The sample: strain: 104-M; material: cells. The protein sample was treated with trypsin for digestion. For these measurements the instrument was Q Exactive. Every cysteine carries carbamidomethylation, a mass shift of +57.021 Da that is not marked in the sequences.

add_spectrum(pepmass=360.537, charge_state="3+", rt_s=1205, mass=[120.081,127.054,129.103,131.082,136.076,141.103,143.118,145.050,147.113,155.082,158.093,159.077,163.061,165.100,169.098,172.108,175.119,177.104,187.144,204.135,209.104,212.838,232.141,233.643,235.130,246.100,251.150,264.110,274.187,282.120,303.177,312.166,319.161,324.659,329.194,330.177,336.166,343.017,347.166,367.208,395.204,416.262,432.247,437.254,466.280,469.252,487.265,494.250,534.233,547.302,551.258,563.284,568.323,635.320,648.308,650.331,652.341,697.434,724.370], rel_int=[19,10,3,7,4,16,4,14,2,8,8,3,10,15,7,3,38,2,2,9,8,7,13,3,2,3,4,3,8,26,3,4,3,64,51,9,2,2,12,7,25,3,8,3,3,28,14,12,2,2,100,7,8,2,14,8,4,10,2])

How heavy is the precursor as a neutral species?
The value is 1078.589 Da, the product of (m/z − 1.00728) and 3.

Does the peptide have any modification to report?
Negative.

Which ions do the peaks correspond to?
175.119 = y1+ +R, 232.141 = y2+ +G, 329.194 = y3+ +P, 165.100 = y3++, 487.265 = y5+ +GT, 282.120 = b3+ +GSH, 395.204 = b4+ +I, 158.093 = y1-NH3+, 312.166 = y3-NH3+, 469.252 = y5-H2O+, 235.130 = y5-H2O++, 568.323 = y6-H2O+, 264.110 = b3-H2O+, 367.208 = a4+, 437.254 = internal SHIV

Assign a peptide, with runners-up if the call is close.
GSHIVVGTPGR
Est. probability: 99%

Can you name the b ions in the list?
b3 and b4.

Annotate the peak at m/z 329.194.
The ion at m/z 329.194 is y3+, corresponding to the last 3 residues (PGR), charge 1+.

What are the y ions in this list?
y1, y2, y3 and y5.